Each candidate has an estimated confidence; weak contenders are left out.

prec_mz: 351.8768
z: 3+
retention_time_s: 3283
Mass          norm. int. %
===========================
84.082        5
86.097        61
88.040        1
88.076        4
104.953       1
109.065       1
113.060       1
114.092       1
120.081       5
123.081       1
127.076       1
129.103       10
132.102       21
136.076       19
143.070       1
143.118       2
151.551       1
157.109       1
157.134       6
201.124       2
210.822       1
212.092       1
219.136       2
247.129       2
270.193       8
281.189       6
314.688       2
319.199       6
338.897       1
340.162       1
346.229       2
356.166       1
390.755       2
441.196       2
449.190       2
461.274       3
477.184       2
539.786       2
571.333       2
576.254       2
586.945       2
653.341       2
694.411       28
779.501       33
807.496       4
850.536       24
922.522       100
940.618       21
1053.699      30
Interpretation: RIPNRGIDL
Confidence: confident
Alternatives: -
Mods: none | Precursor error: -0.5 ppm | Intensity explained: 61% | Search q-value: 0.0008 | Precursor neutral mass: 1052.609 Da | Order taken from the database: R1-I2, P3-R5
Matched peaks: 132.102 (y1); 247.129 (y2); 270.193 (b2); 319.199 (b5²⁺); 694.411 (b6); 807.496 (b7); 922.522 (b8); 114.092 (y1-H2O); 779.501 (a7); 653.341 (internal-PNRGID); 86.097 (imm. L/I); 88.040 (imm. D)

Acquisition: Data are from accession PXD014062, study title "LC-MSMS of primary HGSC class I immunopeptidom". The sample originates from Homo sapiens. Conditions of this sample: material: ovarian tumor tissue; clinical group: high-grade serous ovarian carcinoma; extract: MHC class I immunoprecipitated peptides (W6/32). Sample preparation did not include digestion with a protease. The instrument used was Q Exactive HF.